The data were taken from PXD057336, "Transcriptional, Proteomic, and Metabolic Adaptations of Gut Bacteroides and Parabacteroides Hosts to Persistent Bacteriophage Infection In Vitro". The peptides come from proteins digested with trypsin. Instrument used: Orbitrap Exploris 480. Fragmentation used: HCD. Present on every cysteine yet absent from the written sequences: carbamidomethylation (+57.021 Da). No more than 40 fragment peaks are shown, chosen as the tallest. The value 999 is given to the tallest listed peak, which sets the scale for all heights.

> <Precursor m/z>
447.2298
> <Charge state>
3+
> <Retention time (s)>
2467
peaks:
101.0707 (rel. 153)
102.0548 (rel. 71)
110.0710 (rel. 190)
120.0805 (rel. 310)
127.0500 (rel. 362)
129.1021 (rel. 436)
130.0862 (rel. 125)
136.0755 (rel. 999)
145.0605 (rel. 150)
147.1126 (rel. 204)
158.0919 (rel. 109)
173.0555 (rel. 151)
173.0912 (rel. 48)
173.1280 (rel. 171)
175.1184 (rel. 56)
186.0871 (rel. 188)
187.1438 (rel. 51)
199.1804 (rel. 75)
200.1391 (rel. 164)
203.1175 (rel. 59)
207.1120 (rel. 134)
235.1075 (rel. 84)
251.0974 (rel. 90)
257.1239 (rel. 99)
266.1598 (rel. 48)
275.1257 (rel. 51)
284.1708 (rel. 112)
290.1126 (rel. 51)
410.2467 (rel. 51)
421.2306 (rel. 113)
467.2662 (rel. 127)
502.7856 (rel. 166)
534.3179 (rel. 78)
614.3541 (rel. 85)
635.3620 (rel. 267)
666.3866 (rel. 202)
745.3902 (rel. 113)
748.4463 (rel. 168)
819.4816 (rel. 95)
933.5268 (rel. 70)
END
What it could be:
1. GDYANALTIHHK (prob. 0.99)
Modifications: none; Calculated mass: 1338.6680 Da; Matched intensity: 67%; Cleavages seen: 10 of 11; Organism: Bacteroides intestinalis; Observed mass: 1338.668 Da
Matched peaks: 136.08 [imm. Y], 129.10 [y1-18], 635.36 [y5], 147.11 [y1], 110.07 [imm. H], 186.09 [internal AN], 748.45 [y6], 502.79 [y9^2], 173.06 [b2], 145.06 [a2], 207.11 [internal YA-28], 467.27 [y8^2], 130.09 [y1-17], 421.23 [y3], 284.17 [y2], 158.09 [internal AN-28], 257.12 [internal ANA], 819.48 [y7], 235.11 [internal YA], 534.32 [y4], 933.53 [y8], 410.25 [y7^2], 275.13 [internal HH], 266.16 [y2-18]